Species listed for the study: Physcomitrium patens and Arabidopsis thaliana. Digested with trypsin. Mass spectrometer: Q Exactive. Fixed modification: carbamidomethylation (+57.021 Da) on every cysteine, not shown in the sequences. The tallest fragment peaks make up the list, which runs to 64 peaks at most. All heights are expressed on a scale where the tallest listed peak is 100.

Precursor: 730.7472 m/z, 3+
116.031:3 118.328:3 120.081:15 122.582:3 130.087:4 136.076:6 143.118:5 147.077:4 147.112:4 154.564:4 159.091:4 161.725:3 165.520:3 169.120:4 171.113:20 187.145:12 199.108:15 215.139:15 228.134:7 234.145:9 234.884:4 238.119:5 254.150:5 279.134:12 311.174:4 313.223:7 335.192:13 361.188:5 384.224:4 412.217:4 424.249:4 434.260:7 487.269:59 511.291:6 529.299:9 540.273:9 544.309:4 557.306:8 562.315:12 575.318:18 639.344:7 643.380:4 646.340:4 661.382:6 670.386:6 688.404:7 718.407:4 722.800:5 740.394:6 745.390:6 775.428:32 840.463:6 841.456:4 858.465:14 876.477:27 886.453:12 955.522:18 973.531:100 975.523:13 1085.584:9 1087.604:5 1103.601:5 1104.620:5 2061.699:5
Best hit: ITGFGVLSTIGGLPTGGVQVTSK as its M+1 isotope (prob. 0.99)
Mods: none
Chemical formula: C98H165N25O31
Calculated monoisotopic mass: 2188.2103 Da
Matched intensity: 75%
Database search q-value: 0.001
Source protein: Dirigent protein (LOC112283835, A0A2K1KEM1)
Organism: Physcomitrium patens
Precursor neutral mass: 2189.220 Da (M+1 peak)
Order not shown by the fragments: I1-T2, G3-V6, I10-G12, P14-G16
Assignments:
147.112 y(1)
234.145 y(2)
335.192 y(3)
434.260 y(4)
562.315 y(5)
661.382 y(6)
718.407 y(7)
973.531 y(10)
487.269 y(10)^2+
215.139 b(2)
575.318 b(6)
688.404 b(7)
775.428 b(8)
876.477 b(9)
1103.601 b(12)
130.087 y(1)-17
544.309 y(5)-18
643.380 y(6)-18
955.522 y(10)-18
254.150 b(3)-18
557.306 b(6)-18
670.386 b(7)-18
858.465 b(9)-18
1085.584 b(12)-18
187.145 a(2)
143.118 internal-IG-28
171.113 internal-IG
199.108 internal-PT
228.134 internal-VQ
361.188 internal-GFGV
384.224 internal-GVQV
412.217 internal-PTGGV
540.273 internal-PTGGVQ
120.081 imm F